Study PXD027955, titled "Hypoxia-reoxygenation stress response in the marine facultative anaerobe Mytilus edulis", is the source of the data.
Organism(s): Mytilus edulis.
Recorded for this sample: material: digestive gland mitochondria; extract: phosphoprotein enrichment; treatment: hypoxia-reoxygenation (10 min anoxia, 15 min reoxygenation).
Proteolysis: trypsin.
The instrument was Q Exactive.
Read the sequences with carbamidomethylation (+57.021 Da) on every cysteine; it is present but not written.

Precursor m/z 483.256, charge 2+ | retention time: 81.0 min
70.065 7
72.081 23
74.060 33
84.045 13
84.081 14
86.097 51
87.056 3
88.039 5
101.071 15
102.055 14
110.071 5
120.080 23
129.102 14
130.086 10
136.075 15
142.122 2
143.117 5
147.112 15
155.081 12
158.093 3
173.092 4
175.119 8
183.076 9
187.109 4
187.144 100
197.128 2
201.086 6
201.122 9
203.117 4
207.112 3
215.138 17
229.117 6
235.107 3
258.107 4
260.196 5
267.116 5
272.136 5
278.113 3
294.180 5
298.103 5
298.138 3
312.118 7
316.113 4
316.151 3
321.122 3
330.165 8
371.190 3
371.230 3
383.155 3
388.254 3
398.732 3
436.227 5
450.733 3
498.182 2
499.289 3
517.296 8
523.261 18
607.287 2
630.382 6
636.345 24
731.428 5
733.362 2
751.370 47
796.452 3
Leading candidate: TLDLSFNR - almost certain, 99%
Mods: none; Elemental formula: C42H68N12O14; Theoretical neutral mass: 964.4978 Da; Order not shown by the fragments: T1-L2, F6-N7
Marked peaks: a1 at 74.060 | L/I immonium at 86.097 | N immonium at 87.056 | D immonium at 88.039 | F immonium at 120.080 | y1-NH3 at 158.093 | y1 at 175.119 | a2 at 187.144 | b2-H2O at 197.128 | LS internal at 201.122 | SF-CO internal at 207.112 | b2 at 215.138 | LD internal at 229.117 | SF internal at 235.107 | y2-NH3 at 272.136 | DLS-H2O internal at 298.138 | DLS internal at 316.151 | b3 at 330.165 | y3 at 436.227 | y4 at 523.261 | y5 at 636.345 | y6-H2O at 733.362 | y6 at 751.370